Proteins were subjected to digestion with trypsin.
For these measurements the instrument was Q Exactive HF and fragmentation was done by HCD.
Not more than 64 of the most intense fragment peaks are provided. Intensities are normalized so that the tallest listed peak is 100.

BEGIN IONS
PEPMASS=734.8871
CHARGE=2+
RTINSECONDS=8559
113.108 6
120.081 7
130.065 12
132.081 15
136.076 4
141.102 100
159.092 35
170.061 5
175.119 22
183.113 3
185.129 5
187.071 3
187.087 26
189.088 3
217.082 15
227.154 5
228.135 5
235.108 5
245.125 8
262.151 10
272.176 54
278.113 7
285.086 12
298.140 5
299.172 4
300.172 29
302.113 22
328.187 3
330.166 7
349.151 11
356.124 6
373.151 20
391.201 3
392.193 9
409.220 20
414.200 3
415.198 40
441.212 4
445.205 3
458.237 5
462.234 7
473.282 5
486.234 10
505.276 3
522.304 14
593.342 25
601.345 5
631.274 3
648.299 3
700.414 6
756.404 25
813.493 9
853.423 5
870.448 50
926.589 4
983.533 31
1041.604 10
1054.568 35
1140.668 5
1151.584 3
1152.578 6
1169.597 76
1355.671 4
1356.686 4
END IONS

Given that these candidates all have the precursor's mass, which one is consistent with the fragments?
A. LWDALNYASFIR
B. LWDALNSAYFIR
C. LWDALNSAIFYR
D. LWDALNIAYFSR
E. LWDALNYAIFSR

Answer: E, LWDALNYAIFSR. The b and y ions that match come to 12 for A, 10 for B, 10 for C, 12 for D and 14 for E.

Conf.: 99%
Assigned peaks:
- 120.08: imm. F
- 136.08: imm. Y
- 159.09: imm. W
- 175.12: y1
- 185.13: AL internal
- 187.07: DA internal
- 228.14: LN internal
- 235.11: YA internal
- 245.13: y2-NH3
- 262.15: y2
- 272.18: a2
- 278.11: NY internal
- 299.17: ALN internal
- 300.17: b2
- 302.11: WD internal
- 349.15: NYA internal
- 373.15: WDA internal
- 391.20: LNY internal
- 392.19: y3-NH3
- 409.22: y3
- 414.20: DALN internal
- 415.20: b3
- 458.24: a4
- 462.23: ALNY internal
- 486.23: b4
- 505.28: y4-NH3
- 522.30: y4
- 593.34: y5
- 756.40: y6
- 853.42: y7-NH3
- 870.45: y7
- 983.53: y8
- 1054.57: y9
- 1151.58: y10-H2O
- 1152.58: y10-NH3
- 1169.60: y10
- 1355.67: y11
- 1356.69: y11 M+1